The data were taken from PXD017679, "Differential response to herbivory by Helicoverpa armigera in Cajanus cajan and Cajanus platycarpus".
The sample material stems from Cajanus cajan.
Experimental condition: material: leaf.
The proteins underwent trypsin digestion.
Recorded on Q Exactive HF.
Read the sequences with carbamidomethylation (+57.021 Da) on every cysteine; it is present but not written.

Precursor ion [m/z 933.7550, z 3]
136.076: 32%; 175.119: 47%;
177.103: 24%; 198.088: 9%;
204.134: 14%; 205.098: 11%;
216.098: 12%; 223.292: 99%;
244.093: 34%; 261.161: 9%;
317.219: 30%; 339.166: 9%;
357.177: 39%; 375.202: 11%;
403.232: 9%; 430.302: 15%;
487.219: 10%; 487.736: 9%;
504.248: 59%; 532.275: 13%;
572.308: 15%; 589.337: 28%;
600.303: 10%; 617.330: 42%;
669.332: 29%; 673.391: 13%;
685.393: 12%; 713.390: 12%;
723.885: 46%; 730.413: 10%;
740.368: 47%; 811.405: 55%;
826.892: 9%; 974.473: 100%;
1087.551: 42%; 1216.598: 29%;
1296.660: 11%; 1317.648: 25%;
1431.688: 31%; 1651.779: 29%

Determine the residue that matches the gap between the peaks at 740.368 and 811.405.
The gap amounts to 71.037; the matching residue is alanine (A) at residue mass 71.037.

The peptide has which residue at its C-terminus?
The residue is arginine (R).

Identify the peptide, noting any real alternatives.
GFGTNENGEEIGYNTEIYAAHEIDR
Match confidence: almost certain

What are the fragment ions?
136.08 -> imm Y | 175.12 -> y1 | 177.10 -> a2 | 198.09 -> int. TN-H2O | 205.10 -> b2 | 216.10 -> int. TN | 244.09 -> int. NE | 403.23 -> y3 | 487.74 -> y8²⁺ | 532.28 -> y4 | 669.33 -> y5 | 740.37 -> y6 | 811.41 -> y7 | 974.47 -> y8 | 1087.55 -> y9 | 1216.60 -> y10 | 1317.65 -> y11 | 1431.69 -> y12 | 1651.78 -> y14

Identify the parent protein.
3-isopropylmalate dehydrogenase (KK1_003019, A0A151SPV9), residues 186 to 210.

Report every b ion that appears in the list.
b2.